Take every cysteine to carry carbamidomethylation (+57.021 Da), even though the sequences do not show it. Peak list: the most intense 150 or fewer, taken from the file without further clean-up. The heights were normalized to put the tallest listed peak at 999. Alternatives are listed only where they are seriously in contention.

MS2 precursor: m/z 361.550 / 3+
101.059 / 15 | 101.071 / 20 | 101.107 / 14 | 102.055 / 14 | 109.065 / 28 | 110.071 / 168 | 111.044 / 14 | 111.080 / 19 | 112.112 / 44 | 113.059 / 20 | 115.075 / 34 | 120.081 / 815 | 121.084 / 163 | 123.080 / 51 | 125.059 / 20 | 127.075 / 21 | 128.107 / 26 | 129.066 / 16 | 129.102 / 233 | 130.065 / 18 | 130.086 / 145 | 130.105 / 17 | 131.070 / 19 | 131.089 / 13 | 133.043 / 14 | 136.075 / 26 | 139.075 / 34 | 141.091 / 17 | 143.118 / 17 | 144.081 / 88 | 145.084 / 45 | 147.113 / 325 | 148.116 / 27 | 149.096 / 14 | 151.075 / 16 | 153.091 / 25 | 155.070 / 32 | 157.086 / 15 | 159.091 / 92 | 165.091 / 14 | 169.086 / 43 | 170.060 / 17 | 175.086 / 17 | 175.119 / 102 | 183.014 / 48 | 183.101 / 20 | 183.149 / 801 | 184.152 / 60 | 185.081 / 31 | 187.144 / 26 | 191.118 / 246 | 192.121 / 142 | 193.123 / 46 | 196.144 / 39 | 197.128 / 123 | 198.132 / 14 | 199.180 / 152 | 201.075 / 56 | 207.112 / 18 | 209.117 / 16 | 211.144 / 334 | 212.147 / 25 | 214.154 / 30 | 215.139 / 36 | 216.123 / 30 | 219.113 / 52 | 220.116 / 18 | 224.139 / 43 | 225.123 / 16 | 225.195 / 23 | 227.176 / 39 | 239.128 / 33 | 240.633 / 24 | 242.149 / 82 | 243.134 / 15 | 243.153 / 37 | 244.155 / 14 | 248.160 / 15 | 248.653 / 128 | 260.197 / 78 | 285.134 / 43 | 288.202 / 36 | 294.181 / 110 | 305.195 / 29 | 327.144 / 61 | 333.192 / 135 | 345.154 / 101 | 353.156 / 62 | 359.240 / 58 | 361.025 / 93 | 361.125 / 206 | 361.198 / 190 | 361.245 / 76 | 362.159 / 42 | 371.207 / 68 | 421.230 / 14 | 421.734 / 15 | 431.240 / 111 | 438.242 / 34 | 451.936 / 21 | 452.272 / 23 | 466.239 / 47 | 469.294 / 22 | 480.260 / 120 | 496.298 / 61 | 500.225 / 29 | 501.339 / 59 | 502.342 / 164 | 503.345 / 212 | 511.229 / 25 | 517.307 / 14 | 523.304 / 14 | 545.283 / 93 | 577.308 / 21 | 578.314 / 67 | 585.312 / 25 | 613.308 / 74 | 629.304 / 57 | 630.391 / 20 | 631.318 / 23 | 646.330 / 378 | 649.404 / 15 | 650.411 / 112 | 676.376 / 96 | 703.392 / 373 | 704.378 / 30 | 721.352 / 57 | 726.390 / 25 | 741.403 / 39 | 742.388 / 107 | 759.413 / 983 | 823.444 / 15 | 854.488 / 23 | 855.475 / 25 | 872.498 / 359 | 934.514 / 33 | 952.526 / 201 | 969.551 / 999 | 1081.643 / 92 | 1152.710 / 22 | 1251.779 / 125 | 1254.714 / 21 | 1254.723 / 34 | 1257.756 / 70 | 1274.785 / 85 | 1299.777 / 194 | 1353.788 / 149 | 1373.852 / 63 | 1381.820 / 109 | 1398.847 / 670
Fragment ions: 147.11 y1, 294.18 y2, 431.24 y3, 216.12 y3^2, 545.28 y4, 646.33 y5, 759.41 y6, 872.50 y7, 969.55 y8, 211.14 b2, 129.10 y1-H2O, 130.09 y1-NH3, 629.30 y5-NH3, 741.40 y6-H2O, 742.39 y6-NH3, 371.21 y6-H2O^2, 854.49 y7-H2O, 855.48 y7-NH3, 952.53 y8-NH3, 183.15 a2, 187.14 internal LT-CO, 197.13 internal LT-H2O, 199.18 internal IL-CO, 215.14 internal LT, 227.18 internal IL, 285.13 internal HF, 353.16 internal TNH, 466.24 internal LTNH, 500.23 internal TNHF, 676.38 internal PILTNH, 101.11 Imm-K, 110.07 Imm-H, 120.08 Imm-F, 121.08 Imm-F 13C, 130.11 y1-H2O 13C, 131.09 y1-NH3 13C, 148.12 y1 13C, 184.15 a2 13C, 198.13 internal LT-H2O 13C, 212.15 b2 13C
Possible identities:
#1 IPILTNHFK	99%
Modifications: none | Share of listed intensity explained: 53% | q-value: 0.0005 | Measured neutral mass: 1081.628 Da | Residues whose order the peaks leave open: none

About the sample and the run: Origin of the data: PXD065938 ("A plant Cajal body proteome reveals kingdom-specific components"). The origin of the sample is Nicotiana benthamiana. Recorded for this sample: material: leaf nuclear fractions and isolated Cajal bodies; extract: fluorescence-activated sorted nuclei and particles, crosslink reversed; method: label-free, Orbitrap Exploris 480, top20 HCD; pooled peak list. Digestion was done with trypsin. Where isotope peaks gave a fragment's charge, it was converted to its singly charged m/z.